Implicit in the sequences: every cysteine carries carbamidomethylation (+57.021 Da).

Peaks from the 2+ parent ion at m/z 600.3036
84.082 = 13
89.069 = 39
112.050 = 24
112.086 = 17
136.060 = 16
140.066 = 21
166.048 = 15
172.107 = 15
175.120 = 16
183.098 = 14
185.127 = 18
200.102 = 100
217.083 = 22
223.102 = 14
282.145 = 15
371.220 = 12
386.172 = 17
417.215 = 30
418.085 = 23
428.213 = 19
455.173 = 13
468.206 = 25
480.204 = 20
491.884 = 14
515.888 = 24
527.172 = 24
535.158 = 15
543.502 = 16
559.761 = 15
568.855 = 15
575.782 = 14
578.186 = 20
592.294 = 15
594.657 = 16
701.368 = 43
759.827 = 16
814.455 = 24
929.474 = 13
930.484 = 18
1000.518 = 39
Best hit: AQADLGQVGANR
Probability: 90%
Precursor mass error: -10.7 ppm; Share of listed intensity explained: 39%; Bonds covered: 6 of 11; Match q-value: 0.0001; Protein: Ribose 1,5-bisphosphate isomerase (HFX_0963, I3R372); Protein's organism: Haloferax mediterranei
Assigned peaks:
* 175.12 = y_1
* 417.22 = y_4
* 701.37 = y_7
* 814.46 = y_8
* 929.47 = y_9
* 1000.52 = y_10
* 200.10 = b_2
* 386.17 = b_4
* 172.11 = a_2
* 428.21 = int. QADL
* 112.09 = imm R-NH3

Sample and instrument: Biological source: Haloferax mediterranei ATCC 33500. Recorded for this sample: strain: R-4 (ATCC 33500); material: membrane fraction (detergent micelles); genotype: wild type; treatment: anaerobic with 50 mM nitrate (denitrifying); time: 6 days anaerobic incubation; medium: 20% salt water with 0.5% yeast extract; extract: Triton X-100 solubilised membrane proteins; method: reversed-phase peptide LC, positive ESI QTOF, Auto MS/MS. Enzyme used for proteolysis: trypsin. Frag. method: CID.